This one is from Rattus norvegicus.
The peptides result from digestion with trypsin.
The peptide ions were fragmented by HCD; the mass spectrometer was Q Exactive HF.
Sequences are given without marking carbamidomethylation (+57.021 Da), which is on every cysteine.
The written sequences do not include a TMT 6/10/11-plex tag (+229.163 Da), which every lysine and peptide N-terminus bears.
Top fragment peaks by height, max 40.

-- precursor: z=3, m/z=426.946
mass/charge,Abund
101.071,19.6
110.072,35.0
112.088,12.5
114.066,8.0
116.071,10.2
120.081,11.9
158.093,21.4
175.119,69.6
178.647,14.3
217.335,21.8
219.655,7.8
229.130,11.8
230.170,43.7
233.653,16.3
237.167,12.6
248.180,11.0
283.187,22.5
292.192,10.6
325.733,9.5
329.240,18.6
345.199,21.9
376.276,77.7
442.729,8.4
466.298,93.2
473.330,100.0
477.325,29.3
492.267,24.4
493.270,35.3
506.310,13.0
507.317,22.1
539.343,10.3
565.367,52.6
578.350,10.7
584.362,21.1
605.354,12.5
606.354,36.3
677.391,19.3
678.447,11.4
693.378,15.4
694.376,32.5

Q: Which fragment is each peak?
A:
ion	m/z
immonium Q	101.07
immonium H	110.07
whole tag	230.17
b2++	233.65
y2++	237.17
b3++	283.19
b1	329.24
y1	376.28
b2	466.30
y2	473.33
b3	565.37
y3-NH3	584.36
b4	678.45

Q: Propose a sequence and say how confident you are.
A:
* VHVIQPK, probability 90%

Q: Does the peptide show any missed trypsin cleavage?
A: No, none.

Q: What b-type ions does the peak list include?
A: b1, b2, b3 and b4.